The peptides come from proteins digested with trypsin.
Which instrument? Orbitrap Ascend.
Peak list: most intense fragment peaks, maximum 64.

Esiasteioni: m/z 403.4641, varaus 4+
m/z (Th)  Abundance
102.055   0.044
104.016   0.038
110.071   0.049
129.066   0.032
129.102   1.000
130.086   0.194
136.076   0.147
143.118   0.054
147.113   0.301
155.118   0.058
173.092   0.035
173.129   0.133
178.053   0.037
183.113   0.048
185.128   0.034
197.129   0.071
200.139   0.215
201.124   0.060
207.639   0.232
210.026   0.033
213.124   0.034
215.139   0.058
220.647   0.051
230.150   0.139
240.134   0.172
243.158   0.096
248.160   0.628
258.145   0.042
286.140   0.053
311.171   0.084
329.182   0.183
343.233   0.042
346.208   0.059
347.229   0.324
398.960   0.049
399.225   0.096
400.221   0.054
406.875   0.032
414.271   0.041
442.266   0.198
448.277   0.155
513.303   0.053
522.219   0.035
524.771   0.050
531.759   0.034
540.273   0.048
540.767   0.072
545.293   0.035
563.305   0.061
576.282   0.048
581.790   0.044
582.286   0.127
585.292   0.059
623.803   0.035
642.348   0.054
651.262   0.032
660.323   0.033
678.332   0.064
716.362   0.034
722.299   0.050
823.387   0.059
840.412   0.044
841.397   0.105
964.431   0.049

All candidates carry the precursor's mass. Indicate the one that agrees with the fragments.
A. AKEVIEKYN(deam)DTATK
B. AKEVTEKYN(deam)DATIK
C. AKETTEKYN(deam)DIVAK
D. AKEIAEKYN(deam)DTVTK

Best fit: D
Matches among the b and y ions: 4 for A, 3 for B, 4 for C and 15 for D.

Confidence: confident, 99%
Annotation: immonium E 102.055, y1-H2O 129.102, y1-NH3 130.086, immonium Y 136.076, y1 147.113, int(TV-CO) 173.129, b2-NH3 183.113, int(IA) 185.128, b2 200.139, int(TV) 201.124, b4-NH3++ 213.124, y2-H2O 230.150, int(KE-H2O) 240.134, y2 248.160, int(KE) 258.145, b3-H2O 311.171, b3 329.182, y3 347.229, parent-H2O++++ 398.960, a4 414.271, b4 442.266, y4 448.277, b5 513.303, int(KYN(deam)D) 522.219, b9++ 524.771, y9-H2O++ 540.767, y5-H2O 545.293, y5 563.305, y10-H2O++ 576.282, b10++ 582.286, y10++ 585.292, b11-H2O++ 623.803, b6 642.348, y6-H2O 660.323, y6 678.332, y7-H2O 823.387, y7 841.397